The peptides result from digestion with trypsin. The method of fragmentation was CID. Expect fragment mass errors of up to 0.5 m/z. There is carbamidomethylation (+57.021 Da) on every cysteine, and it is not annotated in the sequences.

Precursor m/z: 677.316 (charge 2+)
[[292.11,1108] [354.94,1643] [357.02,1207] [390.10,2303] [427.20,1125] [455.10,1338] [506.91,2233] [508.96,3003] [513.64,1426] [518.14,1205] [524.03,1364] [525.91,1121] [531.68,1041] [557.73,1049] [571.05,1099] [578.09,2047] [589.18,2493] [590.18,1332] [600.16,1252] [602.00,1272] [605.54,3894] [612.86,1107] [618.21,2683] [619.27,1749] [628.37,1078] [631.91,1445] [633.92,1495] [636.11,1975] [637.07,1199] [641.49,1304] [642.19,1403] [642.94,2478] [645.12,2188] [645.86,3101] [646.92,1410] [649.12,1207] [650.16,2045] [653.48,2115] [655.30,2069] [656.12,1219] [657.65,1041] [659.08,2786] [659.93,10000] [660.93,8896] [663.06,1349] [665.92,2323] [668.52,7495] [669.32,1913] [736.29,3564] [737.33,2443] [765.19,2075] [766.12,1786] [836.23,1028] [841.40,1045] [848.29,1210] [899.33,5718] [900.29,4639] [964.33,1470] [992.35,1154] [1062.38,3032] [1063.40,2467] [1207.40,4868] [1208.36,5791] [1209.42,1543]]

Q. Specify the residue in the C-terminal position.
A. Lysine, K.

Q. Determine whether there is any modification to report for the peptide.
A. None to report.

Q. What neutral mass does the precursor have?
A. Computed: 1352.617 Da. Method: (m/z − 1.00728) × 2.

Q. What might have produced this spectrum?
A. SGFYYFAQGWK
Posterior probability: 99%

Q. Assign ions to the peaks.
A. prec-H2O 2+ = 668.52, y7 = 899.33, b10 = 1207.40, y9 2+ = 605.54, y6 = 736.29, y8 = 1062.38, b5 = 618.21, y5 = 589.18, y8 13C = 1063.40, y3 = 390.10, b6 = 765.19, y9 = 1209.42, y10 2+ = 633.92, b8 = 964.33, b4 = 455.10, b5-H2O = 600.16, y4 = 518.14, b3 = 292.11, y8 2+ = 531.68, b7 = 836.23

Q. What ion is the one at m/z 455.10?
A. Peak at m/z 455.10, assigned b4: the first 4 residues (SGFY), charge 1+.

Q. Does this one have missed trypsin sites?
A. No missed sites.

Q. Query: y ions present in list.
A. y3, y4, y5, y6, y7, y8, y9 and y10.

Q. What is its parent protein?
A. Sulfate transporter CysZ (cysZ, P0A6J4), residues 11 to 21.